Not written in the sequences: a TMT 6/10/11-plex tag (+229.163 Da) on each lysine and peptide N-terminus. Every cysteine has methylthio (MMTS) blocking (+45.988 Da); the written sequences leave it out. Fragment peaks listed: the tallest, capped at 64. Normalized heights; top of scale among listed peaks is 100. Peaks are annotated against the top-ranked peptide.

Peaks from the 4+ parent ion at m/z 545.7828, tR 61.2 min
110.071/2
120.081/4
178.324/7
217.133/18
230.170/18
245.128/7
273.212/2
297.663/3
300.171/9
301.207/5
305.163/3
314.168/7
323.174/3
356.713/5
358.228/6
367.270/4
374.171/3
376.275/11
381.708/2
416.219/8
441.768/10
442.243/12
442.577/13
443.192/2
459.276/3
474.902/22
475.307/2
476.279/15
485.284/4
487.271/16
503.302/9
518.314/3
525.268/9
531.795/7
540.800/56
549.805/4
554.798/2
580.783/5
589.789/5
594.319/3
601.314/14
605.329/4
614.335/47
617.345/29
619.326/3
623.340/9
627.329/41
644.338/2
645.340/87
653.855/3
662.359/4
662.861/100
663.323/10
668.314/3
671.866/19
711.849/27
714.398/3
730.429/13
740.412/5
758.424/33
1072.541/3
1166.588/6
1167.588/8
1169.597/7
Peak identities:
376.275  y1
367.270  y2^2+
441.768  y3^2+
525.268  y4^2+
589.789  y5^2+
663.323  y6^2+
711.849  y7^2+
474.902  y7^3+
301.207  b1
358.228  b2
487.271  b3
645.340  b5
758.424  b6
476.279  y4-H3PO4^2+
540.800  y5-H3PO4^2+
580.783  y5-H2O^2+
614.335  y6-H3PO4^2+
662.861  y7-H3PO4^2+
627.329  b5-H2O
740.412  b6-H2O
273.212  a1
459.276  a3
617.345  a5
730.429  a6
217.133  PF-CO internal
245.128  PF internal
374.171  PFE internal
120.081  imm. F
230.170  intact tag
What it could be: {"AGEGTLPFES[Phospho]CKK": 0.99}
Calculated monoisotopic mass: 2179.1027 Da
Precursor mass error: -0.3 ppm
Source protein: ATP-binding cassette sub-family C member 9 (Abcc9, P70170)
Organism: Mus musculus
Measured neutral mass: 2179.102 Da

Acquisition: The specimen is from Mus musculus. The study asks how the natural compound Corylin delays aging in mice, using proteome, phosphoproteome and lysine acetylome profiling of quadriceps, kidney and liver from male and female mice. Young, aged, and aged Corylin-treated mice are compared, with samples multiplexed by TMT 10-plex labeling alongside a pooled reference channel. These runs are the phosphoproteome part. Sample conditions: strain: C57BL/6J; material: quadriceps muscle; extract: TiO2 phosphopeptide enrichment (acetyl-lysine flow-through); sex: female; mixed groups: young, aged, aged + Corylin, pooled reference. The proteins were cleaved with trypsin. The data come from Orbitrap Fusion Lumos.